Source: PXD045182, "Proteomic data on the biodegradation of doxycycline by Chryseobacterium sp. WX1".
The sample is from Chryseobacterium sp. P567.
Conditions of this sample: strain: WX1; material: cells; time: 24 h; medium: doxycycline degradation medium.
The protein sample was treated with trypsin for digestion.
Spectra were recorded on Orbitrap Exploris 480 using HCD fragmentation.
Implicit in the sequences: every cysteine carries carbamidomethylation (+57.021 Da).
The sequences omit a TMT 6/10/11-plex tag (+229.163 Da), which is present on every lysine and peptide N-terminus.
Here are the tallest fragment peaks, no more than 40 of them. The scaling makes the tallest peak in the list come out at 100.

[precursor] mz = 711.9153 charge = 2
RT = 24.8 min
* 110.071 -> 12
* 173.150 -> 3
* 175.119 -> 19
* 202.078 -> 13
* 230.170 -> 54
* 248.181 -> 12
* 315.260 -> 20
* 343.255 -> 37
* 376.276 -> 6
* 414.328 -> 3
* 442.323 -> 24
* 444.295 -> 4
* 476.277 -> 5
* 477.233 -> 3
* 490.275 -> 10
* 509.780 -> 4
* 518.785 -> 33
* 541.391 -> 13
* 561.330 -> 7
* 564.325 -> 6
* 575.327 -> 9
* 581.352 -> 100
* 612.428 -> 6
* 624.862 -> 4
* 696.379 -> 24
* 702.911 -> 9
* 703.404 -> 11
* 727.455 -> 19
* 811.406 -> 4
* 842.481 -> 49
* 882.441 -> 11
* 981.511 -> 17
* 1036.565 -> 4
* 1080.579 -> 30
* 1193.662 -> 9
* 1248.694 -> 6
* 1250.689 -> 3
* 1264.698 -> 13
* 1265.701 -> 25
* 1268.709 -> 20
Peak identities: 175.119 y1 +R; 444.295 y4 +GIV; 581.352 y5 +H; 696.379 y6 +D; 811.406 y7 +D; 882.441 y8 +A; 981.511 y9 +V; 1080.579 y10 +V; 343.255 b1 +I; 442.323 b2 +V; 541.391 b3 +V; 612.428 b4 +A; 727.455 b5 +D; 842.481 b6 +D; 490.275 b7^2+ +H; 1036.565 b8 +G; 518.785 b8^2+; 575.327 b9^2+ +I; 624.862 b10^2+ +V; 564.325 y5-NH3; 509.780 b8-H2O^2+; 315.260 a1; 414.328 a2; 702.911 p-H2O^2+; 703.404 p-NH3^2+; 110.071 H immonium; 230.170 whole tag
Putative peptide: IVVADDHGIVR (99%)
Elemental formula: C60[13C]4H108N17[15N]O18; Theoretical neutral mass: 1421.8194 Da; Matched intensity: 81%; Order not fixed by the main ion series: none